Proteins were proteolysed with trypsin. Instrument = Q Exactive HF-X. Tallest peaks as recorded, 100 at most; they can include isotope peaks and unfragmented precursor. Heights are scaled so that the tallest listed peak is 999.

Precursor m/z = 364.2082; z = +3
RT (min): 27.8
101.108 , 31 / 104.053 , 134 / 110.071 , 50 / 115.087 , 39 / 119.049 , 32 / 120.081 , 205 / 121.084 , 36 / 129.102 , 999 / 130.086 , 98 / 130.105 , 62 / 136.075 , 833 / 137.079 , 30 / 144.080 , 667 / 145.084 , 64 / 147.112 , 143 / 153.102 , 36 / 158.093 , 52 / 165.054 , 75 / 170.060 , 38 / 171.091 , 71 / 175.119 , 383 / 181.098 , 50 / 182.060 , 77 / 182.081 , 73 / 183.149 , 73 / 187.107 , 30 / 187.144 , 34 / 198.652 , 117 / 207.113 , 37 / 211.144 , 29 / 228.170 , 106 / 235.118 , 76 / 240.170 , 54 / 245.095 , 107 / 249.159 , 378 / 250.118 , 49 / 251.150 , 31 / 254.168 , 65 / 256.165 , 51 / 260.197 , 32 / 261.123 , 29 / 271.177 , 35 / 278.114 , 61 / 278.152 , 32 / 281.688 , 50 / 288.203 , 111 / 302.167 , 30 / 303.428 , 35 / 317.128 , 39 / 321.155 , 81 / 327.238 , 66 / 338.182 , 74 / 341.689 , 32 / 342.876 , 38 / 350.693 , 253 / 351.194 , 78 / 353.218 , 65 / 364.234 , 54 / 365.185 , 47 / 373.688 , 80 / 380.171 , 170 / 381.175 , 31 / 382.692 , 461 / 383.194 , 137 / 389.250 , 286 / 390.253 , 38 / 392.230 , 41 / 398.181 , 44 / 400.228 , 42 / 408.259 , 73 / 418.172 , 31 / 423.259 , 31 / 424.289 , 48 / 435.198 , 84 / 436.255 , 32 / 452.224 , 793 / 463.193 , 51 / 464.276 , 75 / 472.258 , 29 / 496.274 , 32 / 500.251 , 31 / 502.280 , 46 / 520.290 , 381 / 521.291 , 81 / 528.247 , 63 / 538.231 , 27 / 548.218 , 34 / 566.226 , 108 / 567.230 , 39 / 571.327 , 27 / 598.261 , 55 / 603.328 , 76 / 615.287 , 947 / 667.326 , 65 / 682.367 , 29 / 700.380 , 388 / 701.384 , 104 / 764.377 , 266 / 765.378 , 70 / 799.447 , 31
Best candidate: VKVPM(ox)MTLR
P(correct): 99%
Precursor error: -1.0 ppm
Bond coverage: 8 of 8
Order not fixed by the main ion series: none
Peak labels: 175.119 y1, 288.203 y2, 389.250 y3, 520.290 y4, 667.326 y5, 764.377 y6, 382.692 y6++, 496.274 y8++, 228.170 b2, 327.238 b3, 424.289 b4, 571.327 b5, 158.093 y1-NH3, 271.177 y2-NH3, 502.280 y4-H2O, 603.328 y5-CH4SO, 700.380 y6-CH4SO, 350.693 y6-CH4SO++, 373.688 y6-H2O++, 799.447 y7-CH4SO, 464.276 y8-CH4SO++, 211.144 b2-NH3, 342.876 precursor-CH4SO+++, 472.258 KVPM(ox) internal, 101.108 imm(K), 104.053 imm(M), 351.194 y6-CH4SO++ isotope, 383.194 y6++ isotope, 390.253 y3 isotope, 521.291 y4 isotope, 701.384 y6-CH4SO isotope, 765.378 y6 isotope